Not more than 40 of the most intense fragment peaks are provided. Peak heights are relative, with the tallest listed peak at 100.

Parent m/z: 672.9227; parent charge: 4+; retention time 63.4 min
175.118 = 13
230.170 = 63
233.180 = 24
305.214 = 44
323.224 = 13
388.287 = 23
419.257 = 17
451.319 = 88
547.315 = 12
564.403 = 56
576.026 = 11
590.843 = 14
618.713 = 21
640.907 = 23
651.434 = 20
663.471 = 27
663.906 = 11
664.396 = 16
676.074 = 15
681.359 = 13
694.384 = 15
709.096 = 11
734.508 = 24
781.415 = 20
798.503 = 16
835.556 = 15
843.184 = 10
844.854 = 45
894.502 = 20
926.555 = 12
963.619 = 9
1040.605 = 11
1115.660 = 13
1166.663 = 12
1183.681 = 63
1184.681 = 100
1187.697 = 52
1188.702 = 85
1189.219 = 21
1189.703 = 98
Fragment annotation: 451.32 (y1) | 564.40 (y2) | 663.47 (y3) | 734.51 (y4) | 835.56 (y5) | 963.62 (y6) | 590.84 (b5 2+) | 576.03 (b7 3+) | 618.71 (b8 3+) | 676.07 (b10 3+) | 709.10 (b11 3+) | 305.21 (cleaved tag)
Best hit: [TMTpro]-K[TMTpro]AQEDK[TMTpro]LQTAVLK[TMTpro] 0.99
Calculated mass: 2687.6692 Da; Precursor error: -2.8 ppm; Taxon: Homo sapiens

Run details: Species: Homo sapiens. enzyme=trypsin. The spectra come from Orbitrap Exploris 480, and fragmentation was by HCD.